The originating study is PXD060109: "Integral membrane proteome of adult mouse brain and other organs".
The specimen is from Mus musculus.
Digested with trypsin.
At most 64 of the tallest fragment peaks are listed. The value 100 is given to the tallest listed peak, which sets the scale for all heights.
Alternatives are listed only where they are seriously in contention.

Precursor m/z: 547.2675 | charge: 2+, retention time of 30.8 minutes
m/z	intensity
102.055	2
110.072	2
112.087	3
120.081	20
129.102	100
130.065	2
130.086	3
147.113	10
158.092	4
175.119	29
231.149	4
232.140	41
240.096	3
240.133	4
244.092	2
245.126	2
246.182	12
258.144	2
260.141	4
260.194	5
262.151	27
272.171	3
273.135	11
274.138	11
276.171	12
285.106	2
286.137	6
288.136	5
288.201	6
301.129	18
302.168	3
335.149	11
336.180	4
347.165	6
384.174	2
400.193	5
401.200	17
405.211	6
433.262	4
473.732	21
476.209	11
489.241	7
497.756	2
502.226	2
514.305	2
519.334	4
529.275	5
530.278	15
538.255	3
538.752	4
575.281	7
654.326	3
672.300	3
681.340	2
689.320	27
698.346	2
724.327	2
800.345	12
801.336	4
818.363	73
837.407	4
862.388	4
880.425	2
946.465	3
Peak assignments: 175.119 = y1, 232.140 = y2, 347.165 = y3, 476.209 = y4, 575.281 = y5, 689.320 = y6, 818.363 = y7, 946.465 = y8, 473.732 = y8^2, 276.171 = b2, 405.211 = b3, 862.388 = b7, 158.092 = y1-NH3, 672.300 = y6-NH3, 800.345 = y7-H2O, 801.336 = y7-NH3, 502.226 = b4-NH3, 538.255 = p-H2O^2, 538.752 = p-NH3^2, 240.133 = internal-KE-H2O, 244.092 = internal-EN, 258.144 = internal-KE, 102.055 = Imm-E, 112.087 = Imm-R-NH3, 120.081 = Imm-F
Candidate: FKENVEDGR (high)
Chemical formula: C46H72N14O17
Monoisotopic mass: 1092.5200 Da
Explained intensity: 48%
Observed mass: 1092.520 Da